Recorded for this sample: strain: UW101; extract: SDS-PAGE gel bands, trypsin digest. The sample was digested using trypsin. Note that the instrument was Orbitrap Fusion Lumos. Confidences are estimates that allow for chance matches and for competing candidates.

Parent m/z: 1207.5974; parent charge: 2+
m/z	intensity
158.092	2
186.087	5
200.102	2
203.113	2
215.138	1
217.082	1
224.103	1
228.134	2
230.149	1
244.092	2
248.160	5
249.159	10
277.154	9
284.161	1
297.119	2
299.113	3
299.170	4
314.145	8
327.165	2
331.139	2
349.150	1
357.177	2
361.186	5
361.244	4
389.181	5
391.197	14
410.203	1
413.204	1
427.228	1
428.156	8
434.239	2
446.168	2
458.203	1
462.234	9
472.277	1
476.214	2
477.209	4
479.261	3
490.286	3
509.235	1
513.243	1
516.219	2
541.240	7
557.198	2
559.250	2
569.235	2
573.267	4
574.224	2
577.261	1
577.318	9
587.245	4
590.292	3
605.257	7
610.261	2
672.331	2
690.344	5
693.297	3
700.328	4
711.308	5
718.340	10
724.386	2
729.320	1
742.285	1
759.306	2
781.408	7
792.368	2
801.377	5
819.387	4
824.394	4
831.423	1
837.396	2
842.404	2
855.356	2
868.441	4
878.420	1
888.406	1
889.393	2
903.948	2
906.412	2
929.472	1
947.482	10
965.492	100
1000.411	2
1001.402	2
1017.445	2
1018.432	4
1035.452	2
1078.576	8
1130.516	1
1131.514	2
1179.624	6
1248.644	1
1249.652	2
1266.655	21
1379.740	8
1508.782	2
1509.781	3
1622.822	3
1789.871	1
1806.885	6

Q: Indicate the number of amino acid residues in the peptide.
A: Its length is 21 residues.

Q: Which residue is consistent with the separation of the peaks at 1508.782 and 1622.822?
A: Gap: 114.040 | Match: asparagine (N) | Residue mass: 114.043

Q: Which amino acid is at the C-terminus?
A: Lysine, K.

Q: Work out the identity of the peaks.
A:
y2	248.160
y3	361.244
y4	490.286
y5	577.318
y6	724.386
y7	781.408
y8	868.441
y9	965.492
y10	1078.576
y11	1179.624
y12	1266.655
y13	1379.740
y14	1508.782
y15	1622.822
b2	277.154
b3	391.197
b4	462.234
b5	590.292
b6	792.368
b7	906.412
b8	1035.452
y2-18	230.149
y4-18	472.277
y9-18	947.482
y12-18	1248.644
y16-18	1806.885
y16-18^2	903.948
b5-17	573.267
b7-18	888.406
b8-18	1017.445
b8-17	1018.432
b9-18	1130.516
b9-17	1131.514
a2	249.159
a4	434.239
a7	878.420
int(NA-28)	158.092
int(NA)	186.087
int(AQ)	200.102
int(TI)	215.138
int(SE)	217.082
int(LN)	228.134
int(NE)	244.092
int(LNA)	299.170
int(NAQ)	314.145
int(QW(ox))	331.139
int(NEI)	357.177
int(PSGF)	389.181
int(LNAQ)	427.228
int(W(ox)NE-18)	428.156
int(W(ox)NE)	446.168
int(PSGFS)	476.214
int(NAQW(ox))	516.219
int(W(ox)NEI)	559.250
int(QW(ox)NE)	574.224
int(PSGFSE)	605.257
y12-18+i	1249.652
y14+i	1509.781

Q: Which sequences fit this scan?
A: YLNAQW(ox)NEISTIPSGFSELTK [90%]

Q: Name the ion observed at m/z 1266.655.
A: The identity of the m/z 1266.655 peak is y12: the last 12 residues (STIPSGFSELTK), charge 1+.

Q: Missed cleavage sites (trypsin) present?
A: No, none.